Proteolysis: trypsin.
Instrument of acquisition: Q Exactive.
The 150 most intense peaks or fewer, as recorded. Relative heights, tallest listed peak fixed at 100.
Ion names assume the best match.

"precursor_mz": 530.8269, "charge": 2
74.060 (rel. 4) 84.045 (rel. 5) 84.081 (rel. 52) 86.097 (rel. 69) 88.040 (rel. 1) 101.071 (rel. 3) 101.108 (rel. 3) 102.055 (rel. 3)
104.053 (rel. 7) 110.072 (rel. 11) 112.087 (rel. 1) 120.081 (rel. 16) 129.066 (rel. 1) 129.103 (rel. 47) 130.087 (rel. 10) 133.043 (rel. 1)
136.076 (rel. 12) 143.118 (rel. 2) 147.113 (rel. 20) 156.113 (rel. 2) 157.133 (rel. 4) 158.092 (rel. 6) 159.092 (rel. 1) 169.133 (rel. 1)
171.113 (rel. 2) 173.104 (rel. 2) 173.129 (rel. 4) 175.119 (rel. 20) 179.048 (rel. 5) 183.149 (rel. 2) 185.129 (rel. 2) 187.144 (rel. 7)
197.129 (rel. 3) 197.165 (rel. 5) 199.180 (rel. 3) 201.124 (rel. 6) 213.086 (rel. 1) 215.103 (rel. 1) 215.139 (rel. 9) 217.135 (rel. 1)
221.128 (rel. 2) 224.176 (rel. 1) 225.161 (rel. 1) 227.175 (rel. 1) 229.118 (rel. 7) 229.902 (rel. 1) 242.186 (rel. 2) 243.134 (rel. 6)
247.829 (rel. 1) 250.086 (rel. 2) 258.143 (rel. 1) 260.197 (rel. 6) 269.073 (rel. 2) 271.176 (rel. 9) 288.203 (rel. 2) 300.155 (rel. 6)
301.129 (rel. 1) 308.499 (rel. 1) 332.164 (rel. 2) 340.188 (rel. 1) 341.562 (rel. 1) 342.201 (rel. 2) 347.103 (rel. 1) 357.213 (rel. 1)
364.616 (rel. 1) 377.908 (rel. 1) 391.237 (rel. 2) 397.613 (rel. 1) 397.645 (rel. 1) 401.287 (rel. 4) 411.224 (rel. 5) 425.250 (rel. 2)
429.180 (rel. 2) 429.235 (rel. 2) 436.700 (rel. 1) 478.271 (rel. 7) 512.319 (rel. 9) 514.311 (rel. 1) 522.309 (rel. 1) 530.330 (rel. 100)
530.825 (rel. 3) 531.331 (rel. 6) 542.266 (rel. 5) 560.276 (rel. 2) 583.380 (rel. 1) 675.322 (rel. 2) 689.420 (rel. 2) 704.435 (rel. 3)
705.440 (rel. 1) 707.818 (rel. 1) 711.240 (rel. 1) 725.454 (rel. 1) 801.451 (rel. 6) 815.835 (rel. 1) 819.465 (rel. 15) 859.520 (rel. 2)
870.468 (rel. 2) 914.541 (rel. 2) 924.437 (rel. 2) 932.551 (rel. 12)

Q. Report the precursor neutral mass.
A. Using (m/z − 1.00728) × 2, the mass is 1059.639 Da.

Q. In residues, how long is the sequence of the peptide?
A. Residue count: 9.

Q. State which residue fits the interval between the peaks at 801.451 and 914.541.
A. The gap equals 113.090 and corresponds to leucine or isoleucine (L/I), which has a residue mass of 113.084.

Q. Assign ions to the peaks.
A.
147.113  y1
260.197  y2
391.237  y3
478.271  y4
704.435  y6
819.465  y7
932.551  y8
242.186  b2
357.213  b3
583.380  b5
801.451  b7
914.541  b8
129.103  y1-H2O
130.087  y1-NH3
224.176  b2-H2O
225.161  b2-NH3
340.188  b3-NH3
101.108  a1
522.309  prec-NH3++
530.825  prec++
332.164  internal LSM
342.201  internal LDL
429.235  internal DLLS
84.081  imm K-NH3
86.097  imm L/I
88.040  imm D
104.053  imm M
705.440  y6 M+1

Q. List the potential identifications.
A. KLDLLSMIK
Est. probability: 99%
Other possibilities: n/a

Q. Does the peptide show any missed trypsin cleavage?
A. After K1; 1 in total.

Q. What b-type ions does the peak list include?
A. b2, b3, b5, b7 and b8.

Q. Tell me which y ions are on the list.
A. y1, y2, y3, y4, y6, y7 and y8.